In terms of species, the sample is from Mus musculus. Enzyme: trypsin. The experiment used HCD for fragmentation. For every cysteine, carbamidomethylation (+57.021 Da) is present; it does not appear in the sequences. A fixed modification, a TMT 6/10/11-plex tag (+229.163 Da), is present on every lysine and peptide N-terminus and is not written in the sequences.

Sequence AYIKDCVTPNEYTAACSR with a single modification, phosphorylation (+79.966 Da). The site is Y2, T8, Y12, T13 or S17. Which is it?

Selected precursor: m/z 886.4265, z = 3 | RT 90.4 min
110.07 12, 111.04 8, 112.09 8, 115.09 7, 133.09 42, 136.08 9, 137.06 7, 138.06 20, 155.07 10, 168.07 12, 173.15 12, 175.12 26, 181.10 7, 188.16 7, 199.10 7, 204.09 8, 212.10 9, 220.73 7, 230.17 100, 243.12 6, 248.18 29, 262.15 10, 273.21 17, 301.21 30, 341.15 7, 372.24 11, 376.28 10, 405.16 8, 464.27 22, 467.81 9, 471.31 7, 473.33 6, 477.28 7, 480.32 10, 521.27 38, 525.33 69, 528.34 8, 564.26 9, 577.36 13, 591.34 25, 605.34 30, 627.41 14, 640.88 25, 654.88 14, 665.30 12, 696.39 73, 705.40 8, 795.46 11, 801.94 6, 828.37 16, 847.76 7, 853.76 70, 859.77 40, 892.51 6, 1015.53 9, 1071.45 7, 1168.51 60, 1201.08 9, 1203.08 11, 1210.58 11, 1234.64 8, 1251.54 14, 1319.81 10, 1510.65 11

T8 is the modified position, so the peptide reads AYIKDCVT(+79.97)PNEYTAACSR. The ions y7 at 828.37, y9 at 1071.45 and y10 at 1168.51 fit T8 and not Y12. Modification at T8 explains y6 at 665.30, y7 at 828.37 and y10 at 1168.51; modification at T13 does not. It is T8, and not Y2, that fits b2 at 464.27, b5^2+ at 525.33 and b6^2+ at 605.34.

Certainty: 99%
Identified fragments:
112.09,imm R-NH3
136.08,imm Y
175.12,y1
212.10,internal-PN
230.17,intact tag
262.15,y2
273.21,a1
301.21,b1
341.15,internal-PNE
405.16,y3-NH3
464.27,b2
467.81,b4^2+
525.33,b5^2+
564.26,y5
577.36,b3
605.34,b6^2+
654.88,b7^2+
665.30,y6
696.39,b8-H3PO4^2+
801.94,b10-H3PO4^2+
828.37,y7
853.76,precursor-H3PO4^3+
1071.45,y9
1168.51,y10
1251.54,y11-H3PO4
1510.65,y13-H3PO4